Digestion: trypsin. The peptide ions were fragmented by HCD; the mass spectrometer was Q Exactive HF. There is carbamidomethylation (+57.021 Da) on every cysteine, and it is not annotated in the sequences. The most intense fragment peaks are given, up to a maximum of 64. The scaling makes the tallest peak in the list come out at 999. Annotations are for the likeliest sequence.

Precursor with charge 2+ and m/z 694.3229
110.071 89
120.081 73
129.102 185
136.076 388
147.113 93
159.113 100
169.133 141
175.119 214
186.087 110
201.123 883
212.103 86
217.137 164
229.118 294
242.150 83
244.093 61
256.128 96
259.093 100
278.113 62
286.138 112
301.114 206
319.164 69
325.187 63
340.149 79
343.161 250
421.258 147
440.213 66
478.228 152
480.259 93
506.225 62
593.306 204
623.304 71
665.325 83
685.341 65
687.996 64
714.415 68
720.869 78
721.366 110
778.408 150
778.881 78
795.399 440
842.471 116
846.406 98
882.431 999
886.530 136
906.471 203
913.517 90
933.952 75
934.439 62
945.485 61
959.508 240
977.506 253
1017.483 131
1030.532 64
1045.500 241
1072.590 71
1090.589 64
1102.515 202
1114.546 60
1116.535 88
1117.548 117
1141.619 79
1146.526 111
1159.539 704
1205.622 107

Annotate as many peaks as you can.
y1 +R (175.12) | y3 +FV (421.26) | y5 +GD (593.31) | y7 +TT (795.40) | y8 +S (882.43) | y9 +Y (1045.50) | y10 +G (1102.52) | y11 +G (1159.54) | b2 +DL (229.12) | b3 +G (286.14) | b4 +G (343.16) | b5 +Y (506.23) | a2 (201.12) | a5 (478.23) | int(GGY) (278.11) | immonium F (120.08) | immonium Y (136.08)

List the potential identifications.
DLGGYSTTGDFVR
Match probability: 90%

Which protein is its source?
Isocitrate dehydrogenase [NAD] subunit, mitochondrial (SMAX5B_014151, A0A2U9BGZ1), residues 362 to 374; number of other genes with the same peptide: 1.

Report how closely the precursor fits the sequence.
Error -7.4 ppm vs. calculated m/z 694.3281.